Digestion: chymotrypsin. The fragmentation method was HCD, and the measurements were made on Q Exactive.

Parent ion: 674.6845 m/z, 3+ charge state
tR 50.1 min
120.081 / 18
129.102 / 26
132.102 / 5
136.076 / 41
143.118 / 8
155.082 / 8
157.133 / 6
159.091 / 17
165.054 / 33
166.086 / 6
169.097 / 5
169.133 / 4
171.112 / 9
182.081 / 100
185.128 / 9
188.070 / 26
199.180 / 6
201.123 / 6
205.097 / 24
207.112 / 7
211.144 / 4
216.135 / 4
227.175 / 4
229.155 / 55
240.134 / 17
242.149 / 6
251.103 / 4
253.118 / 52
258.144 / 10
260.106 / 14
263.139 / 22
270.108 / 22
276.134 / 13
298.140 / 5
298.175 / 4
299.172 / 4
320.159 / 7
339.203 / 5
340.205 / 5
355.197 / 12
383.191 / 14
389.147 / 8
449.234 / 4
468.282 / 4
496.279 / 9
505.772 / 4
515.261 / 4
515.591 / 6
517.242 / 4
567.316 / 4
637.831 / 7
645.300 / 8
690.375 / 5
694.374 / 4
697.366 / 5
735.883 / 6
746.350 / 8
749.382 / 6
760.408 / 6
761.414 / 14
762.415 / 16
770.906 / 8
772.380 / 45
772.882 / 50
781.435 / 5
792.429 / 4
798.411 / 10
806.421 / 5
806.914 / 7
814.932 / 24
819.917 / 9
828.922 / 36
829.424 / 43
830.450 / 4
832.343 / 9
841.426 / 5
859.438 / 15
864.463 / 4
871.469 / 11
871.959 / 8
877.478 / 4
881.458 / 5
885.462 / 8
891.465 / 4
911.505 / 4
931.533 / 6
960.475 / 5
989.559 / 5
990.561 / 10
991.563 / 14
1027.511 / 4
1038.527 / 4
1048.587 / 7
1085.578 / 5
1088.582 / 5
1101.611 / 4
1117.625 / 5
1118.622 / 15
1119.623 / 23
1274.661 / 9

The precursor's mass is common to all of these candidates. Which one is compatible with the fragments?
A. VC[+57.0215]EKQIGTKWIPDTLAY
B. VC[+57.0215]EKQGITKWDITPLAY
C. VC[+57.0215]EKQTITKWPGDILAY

The answer is C. Count of matched b and y ions: 9 for A, 9 for B and 15 for C.

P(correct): 99%
Fragment ions:
y1: 182.08
y2: 253.12
b2: 260.11
b3: 389.15
b4: 517.24
b5: 645.30
b6: 746.35
b7: 859.44
b8: 960.48
b9: 1088.58
b10: 1274.66
b10^2: 637.83
b13^2: 772.38
b14^2: 828.92
b15^2: 885.46
b7-H2O: 841.43
b14-H2O^2: 819.92
int PGD: 270.11
int PGDI: 383.19
int PGDIL: 496.28
int PGDILA: 567.32
imm. Y: 136.08
imm. W: 159.09
b13^2 iso1: 772.88
b14^2 iso1: 829.42